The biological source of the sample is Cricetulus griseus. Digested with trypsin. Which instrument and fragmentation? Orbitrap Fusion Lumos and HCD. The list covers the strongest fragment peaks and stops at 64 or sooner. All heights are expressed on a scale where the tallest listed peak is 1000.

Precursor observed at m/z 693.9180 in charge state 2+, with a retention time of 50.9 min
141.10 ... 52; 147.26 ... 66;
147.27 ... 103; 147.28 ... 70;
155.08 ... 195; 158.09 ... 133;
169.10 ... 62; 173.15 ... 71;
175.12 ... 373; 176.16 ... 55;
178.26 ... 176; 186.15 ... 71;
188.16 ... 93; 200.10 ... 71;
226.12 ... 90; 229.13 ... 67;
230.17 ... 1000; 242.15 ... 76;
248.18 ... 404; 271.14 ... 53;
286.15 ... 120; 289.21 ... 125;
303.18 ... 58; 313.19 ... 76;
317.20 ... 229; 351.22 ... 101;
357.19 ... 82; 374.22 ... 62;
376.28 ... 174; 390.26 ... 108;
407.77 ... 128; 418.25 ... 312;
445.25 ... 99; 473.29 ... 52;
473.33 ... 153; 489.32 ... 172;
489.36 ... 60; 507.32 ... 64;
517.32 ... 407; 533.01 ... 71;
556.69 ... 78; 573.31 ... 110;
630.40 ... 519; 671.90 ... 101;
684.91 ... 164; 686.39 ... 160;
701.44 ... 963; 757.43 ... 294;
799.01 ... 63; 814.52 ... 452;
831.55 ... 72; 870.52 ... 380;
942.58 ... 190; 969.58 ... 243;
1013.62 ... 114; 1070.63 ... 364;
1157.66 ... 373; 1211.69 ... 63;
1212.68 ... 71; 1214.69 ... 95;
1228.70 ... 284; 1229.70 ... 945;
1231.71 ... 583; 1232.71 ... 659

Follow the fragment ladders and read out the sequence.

The precursor appears at m/z 693.9180 with charge 2+; its neutral mass is 1385.821 Da.

From a start of water plus a proton (19.018), the y ions read from the C-terminal end:
y1 175.12: +156.10 = R
y? 303.18: +128.06 = maybe Q, or A + G; order not shown
y? 374.22: +71.04 = A
y? 445.25: +71.03 = A
y? 573.31: +128.06 = Q
y? 686.39: +113.08 = L/I
y? 757.43: +71.04 = A
y? 870.52: +113.09 = L/I
y? 969.58: +99.06 = V
y? 1070.63: +101.05 = T
Delta (MH+ - last y): 316.20 = S with the terminal +229.16

b ladder as read from the N-terminus, with a proton (1.007) as the base:
b1 317.20: +316.19 = S with the terminal +229.16
b2 418.25: +101.05 = T
b3 517.32: +99.07 = V
b4 630.40: +113.08 = L/I
b5 701.44: +71.04 = A
b6 814.52: +113.08 = L/I
b7 942.58: +128.06 = Q
b8 1013.62: +71.04 = A

What the steps support is (+229.16)-STVLALQAA[128.06 Da]R; they leave the rest open. L = Leu or Ile.

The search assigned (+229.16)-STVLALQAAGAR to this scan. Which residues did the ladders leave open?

Gap 128.06 -> GA (128.059)
Peptide mass: 1385.819 Da (calculated).

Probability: 99%
Labelled peaks: 230.17: whole tag, 701.44: b5, 630.40: b4, 814.52: b6, 517.32: b3, 870.52: y9, 175.12: y1, 1070.63: y11, 418.25: b2, 757.43: y8, 969.58: y10, 317.20: b1, 942.58: b7, 489.32: a3, 684.91: prec-H2O^2, 686.39: y7, 158.09: y1-NH3, 289.21: a1, 286.15: y3-NH3, 1013.62: b8, 573.31: y6, 390.26: a2, 445.25: y5, 357.19: y4-NH3, 242.15: internal LQ, 313.19: internal ALQ, 200.10: internal QA, 229.13: y2-NH3, 374.22: y4, 303.18: y3, 271.14: internal QAA